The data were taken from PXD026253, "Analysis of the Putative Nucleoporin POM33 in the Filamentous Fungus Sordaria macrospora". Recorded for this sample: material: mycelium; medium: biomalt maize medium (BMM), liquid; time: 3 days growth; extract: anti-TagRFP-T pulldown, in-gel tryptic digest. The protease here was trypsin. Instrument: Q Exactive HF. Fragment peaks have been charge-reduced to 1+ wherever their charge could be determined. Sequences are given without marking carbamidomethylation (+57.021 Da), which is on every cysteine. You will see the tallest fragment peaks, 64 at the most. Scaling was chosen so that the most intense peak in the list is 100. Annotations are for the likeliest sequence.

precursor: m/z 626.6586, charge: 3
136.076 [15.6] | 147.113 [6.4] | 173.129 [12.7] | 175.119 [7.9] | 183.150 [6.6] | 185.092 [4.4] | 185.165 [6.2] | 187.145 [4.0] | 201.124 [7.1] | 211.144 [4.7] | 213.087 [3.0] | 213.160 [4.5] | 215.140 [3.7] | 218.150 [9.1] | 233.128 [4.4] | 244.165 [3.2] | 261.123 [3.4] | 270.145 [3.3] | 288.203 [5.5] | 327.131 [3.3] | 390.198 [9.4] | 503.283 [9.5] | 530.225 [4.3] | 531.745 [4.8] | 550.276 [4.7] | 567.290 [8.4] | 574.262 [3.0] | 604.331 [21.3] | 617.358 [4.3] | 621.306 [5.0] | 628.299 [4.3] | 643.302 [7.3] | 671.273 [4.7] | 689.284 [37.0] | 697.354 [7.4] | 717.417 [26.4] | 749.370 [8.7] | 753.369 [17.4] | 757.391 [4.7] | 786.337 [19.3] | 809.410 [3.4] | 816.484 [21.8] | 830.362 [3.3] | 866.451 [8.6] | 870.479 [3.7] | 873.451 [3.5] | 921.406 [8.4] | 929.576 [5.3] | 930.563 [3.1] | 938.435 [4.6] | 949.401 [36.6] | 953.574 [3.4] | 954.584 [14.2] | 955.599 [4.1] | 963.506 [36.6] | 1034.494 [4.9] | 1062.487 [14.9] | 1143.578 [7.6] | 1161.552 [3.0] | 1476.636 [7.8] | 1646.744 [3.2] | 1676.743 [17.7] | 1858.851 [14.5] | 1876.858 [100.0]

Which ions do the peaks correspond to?
147.113: y1 +K, 218.150: y2 +A, 390.198: y4 +GD, 503.283: y5 +L, 604.331: y6 +T, 717.417: y7 +L, 816.484: y8 +V, 929.576: y9 +L, 574.262: b6, 689.284: b7 +D, 786.337: b8 +P, 949.401: b9 +Y, 1062.487: b10 +L, 531.745: b10^2+, 1161.552: b11 +V, 201.124: y2-NH3, 873.451: y17-NH3^2+, 671.273: b7-H2O, 921.406: a9, 1034.494: a10, 136.076: imm Y

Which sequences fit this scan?
1. DRGGTSDPYLVLTLGDAK - 0.99

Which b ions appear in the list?
b6, b7, b8, b9, b10 and b11.

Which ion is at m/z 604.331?
mz=604.331; ion=y6; description=the last 6 residues (TLGDAK), charge 1+